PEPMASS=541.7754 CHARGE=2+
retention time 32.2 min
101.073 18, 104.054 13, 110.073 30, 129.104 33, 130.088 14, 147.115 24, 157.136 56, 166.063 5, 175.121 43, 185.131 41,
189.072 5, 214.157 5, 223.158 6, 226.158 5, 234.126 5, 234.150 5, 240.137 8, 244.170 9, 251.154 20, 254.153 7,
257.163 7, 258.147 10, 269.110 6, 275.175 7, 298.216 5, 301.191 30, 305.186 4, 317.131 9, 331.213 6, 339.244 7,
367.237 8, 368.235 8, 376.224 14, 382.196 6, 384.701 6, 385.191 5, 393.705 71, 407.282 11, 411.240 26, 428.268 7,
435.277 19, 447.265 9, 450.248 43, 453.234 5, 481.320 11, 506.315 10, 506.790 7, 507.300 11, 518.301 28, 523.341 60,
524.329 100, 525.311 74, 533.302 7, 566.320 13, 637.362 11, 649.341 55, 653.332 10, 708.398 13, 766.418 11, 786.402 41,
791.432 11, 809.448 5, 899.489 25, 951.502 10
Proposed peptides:
* MGQINYAASK, probability 90%
Formula: C46H75N13O15S; Error: +12.6 ppm; Explained intensity: 14%; Bonds covered: 8 of 9
Annotated peaks:
101.073: Imm-Q
104.054: Imm-M
129.104: y1-H2O
130.088: y1-NH3
147.115: y1
189.072: b2
234.150: y2
305.186: y3
317.131: b3
376.224: y4
653.332: y6
766.418: y7
951.502: y9

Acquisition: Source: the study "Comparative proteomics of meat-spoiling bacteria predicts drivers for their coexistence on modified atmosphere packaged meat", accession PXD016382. Experimental condition: material: bacterial cells; medium: meat simulation medium; time: exponential growth phase. For digestion, trypsin was used. MS2 spectra: HCD, acquired on Q Exactive HF-X.